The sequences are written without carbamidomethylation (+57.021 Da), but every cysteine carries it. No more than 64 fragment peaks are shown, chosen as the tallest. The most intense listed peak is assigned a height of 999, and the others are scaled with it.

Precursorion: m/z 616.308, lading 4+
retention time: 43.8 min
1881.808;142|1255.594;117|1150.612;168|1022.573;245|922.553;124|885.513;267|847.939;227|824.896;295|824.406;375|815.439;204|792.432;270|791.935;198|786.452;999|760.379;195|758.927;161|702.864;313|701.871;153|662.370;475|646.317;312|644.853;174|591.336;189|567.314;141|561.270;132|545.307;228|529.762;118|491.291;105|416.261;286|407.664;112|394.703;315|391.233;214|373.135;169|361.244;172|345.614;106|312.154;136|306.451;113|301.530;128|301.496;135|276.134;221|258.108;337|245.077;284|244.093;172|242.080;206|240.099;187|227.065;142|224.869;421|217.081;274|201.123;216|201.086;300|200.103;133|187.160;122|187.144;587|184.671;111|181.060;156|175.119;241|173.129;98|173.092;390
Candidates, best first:
- FQDEQADLLDHQHVGLAEIQR 0.90
Calculated mass: 2461.1986 Da
Backbone bonds with an ion: 8 of 20
Observed mass: 2461.203 Da
What each peak is:
* 175.119 = y1
* 276.134 = b2
* 373.135 = QDE internal
* 416.261 = y3
* 545.307 = y4
* 567.314 = y10-NH3++
* 701.871 = y12++
* 786.452 = y7
* 885.513 = y8
* 1022.573 = y9

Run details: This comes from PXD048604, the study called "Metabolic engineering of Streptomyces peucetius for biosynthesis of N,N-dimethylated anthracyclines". The material is from Streptomyces peucetius subsp. caesius. The digesting enzyme was trypsin. The instrument in this experiment was Q Exactive HF; ions were fragmented by HCD.